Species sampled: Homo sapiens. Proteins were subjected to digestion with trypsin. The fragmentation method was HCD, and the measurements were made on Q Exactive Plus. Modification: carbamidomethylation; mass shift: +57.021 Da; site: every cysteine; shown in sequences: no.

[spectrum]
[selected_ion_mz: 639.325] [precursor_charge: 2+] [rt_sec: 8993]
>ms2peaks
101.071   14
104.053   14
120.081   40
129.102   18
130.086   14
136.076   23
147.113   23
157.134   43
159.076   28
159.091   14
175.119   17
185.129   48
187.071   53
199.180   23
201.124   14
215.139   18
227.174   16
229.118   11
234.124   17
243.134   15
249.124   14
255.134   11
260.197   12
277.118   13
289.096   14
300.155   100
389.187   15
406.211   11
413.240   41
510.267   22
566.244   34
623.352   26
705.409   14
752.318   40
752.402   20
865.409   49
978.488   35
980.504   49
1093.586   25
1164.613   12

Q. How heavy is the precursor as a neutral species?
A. The value is 1276.635 Da, the product of (m/z − 1.00728) and 2.

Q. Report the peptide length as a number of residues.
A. Number of residues: 10.

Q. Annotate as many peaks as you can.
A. imm(Q) at 101.071, imm(M) at 104.053, y1-H2O at 129.102, y1-NH3 at 130.086, y1 at 147.113, internal AL-CO at 157.134, a2 at 159.076, imm(W) at 159.091, internal AL at 185.129, b2 at 187.071, internal LL-CO at 199.180, internal LL at 227.174, internal CQ at 289.096, b3 at 300.155, y3-NH3 at 389.187, y3 at 406.211, b4 at 413.240, y4 at 566.244, y5 at 752.318, y6 at 865.409, y7 at 978.488

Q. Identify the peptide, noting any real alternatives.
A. DALLLWCQMK
Posterior probability: 0.99
Not ruled out: nothing close

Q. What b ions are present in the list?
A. b2, b3 and b4.

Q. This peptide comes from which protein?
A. Spectrin beta chain, erythrocytic (SPTB, P11277), residues 177 to 186 (other genes whose proteins hold it: 3).